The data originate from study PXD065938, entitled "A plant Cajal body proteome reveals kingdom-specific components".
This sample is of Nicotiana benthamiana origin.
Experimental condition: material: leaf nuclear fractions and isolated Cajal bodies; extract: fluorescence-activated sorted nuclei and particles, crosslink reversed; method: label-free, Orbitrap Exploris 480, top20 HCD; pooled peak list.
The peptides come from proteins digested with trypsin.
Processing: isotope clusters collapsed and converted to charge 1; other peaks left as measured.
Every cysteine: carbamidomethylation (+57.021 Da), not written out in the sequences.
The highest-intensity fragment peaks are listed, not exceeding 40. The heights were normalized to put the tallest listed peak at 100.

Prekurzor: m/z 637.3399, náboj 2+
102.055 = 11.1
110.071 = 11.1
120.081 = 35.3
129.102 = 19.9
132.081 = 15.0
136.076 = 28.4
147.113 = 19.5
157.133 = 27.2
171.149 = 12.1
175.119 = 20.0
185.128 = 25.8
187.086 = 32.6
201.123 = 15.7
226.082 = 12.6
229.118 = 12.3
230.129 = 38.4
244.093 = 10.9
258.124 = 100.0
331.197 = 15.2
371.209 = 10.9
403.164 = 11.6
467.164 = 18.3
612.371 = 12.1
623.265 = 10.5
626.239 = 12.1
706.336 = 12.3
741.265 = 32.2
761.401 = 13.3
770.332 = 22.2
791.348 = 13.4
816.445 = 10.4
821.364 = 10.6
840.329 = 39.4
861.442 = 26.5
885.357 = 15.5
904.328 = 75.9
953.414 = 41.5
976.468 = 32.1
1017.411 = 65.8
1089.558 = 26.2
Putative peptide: LALDTNTLQER
Chance of being right: 90%
Modified residues: none
Intensity explained: 17%
Observed mass: 1272.665 Da
Stretches of unproven order: L1-A2, T5-E10
Fragment ions:
E immonium	102.055
a2	157.133
y1	175.119
b2	185.128
y7	861.442
y8	976.468
y9	1089.558